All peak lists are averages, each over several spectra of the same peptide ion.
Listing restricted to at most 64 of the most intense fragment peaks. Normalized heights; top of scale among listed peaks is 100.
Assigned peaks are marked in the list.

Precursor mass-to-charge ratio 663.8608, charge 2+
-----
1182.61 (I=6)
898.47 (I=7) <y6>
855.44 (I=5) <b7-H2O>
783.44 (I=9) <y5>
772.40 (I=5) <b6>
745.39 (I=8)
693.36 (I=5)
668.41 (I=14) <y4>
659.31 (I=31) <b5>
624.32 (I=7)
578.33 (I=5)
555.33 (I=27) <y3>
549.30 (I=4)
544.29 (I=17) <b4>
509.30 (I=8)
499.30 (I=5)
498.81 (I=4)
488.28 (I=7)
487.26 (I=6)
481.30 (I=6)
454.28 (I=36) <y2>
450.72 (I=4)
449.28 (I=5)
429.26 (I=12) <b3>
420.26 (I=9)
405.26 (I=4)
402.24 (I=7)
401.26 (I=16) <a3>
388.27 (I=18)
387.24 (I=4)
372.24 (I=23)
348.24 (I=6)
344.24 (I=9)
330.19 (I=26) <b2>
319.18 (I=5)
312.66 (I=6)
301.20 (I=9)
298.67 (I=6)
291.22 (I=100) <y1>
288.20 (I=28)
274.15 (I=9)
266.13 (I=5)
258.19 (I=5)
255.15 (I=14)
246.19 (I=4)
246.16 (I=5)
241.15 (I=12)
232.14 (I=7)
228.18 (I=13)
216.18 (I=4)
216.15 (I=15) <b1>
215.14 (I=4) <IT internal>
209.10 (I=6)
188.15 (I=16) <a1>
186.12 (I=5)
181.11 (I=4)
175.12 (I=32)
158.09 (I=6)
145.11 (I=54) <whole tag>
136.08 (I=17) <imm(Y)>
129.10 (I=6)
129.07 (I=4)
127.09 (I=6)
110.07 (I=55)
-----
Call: (itraq4)-ANVDDITYK(itraq4), probability 99%
Calculated monoisotopic mass: 1325.7071 Da
Explained intensity: 50%
Bond coverage: 8 of 8

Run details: The sample material stems from Plasmodium falciparum. The method of fragmentation was HCD.